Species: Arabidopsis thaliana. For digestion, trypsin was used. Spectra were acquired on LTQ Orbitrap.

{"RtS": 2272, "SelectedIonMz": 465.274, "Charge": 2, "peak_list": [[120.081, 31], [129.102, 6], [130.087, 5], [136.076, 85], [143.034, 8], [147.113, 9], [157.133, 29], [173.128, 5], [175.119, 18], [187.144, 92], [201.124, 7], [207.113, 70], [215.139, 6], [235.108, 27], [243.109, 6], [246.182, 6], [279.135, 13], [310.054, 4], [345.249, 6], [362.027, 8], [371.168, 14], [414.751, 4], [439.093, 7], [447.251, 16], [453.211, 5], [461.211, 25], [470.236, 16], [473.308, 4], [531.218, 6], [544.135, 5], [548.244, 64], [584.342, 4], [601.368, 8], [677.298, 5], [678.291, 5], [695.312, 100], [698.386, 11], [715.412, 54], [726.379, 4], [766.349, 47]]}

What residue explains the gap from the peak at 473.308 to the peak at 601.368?
The gap comes to 128.060. The residue that fits is glutamine (Q), residue mass 128.059.

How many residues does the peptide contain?
Residues: 8.

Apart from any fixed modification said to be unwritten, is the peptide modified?
No modification to report.

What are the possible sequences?
TLNQQVVK
Confidence: 99%

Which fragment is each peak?
y1 +K at 147.113; y2 +V at 246.182; y3 +V at 345.249; y4 +Q at 473.308; y5 +Q at 601.368; y6 +N at 715.412; y7(2+) +L at 414.751; b2 +TL at 215.139; y1-18 at 129.102; y1-17 at 130.087; y5-17 at 584.342; y6-17 at 698.386; a2 at 187.144; internal-NQQ at 371.168; internal-NQQV at 470.236

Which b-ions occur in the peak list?
b2.

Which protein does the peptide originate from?
GDSL esterase/lipase ESM1 (ESM1, Q9LJG3), residues 130 to 137; the same sequence is also encoded elsewhere (other genes: 3).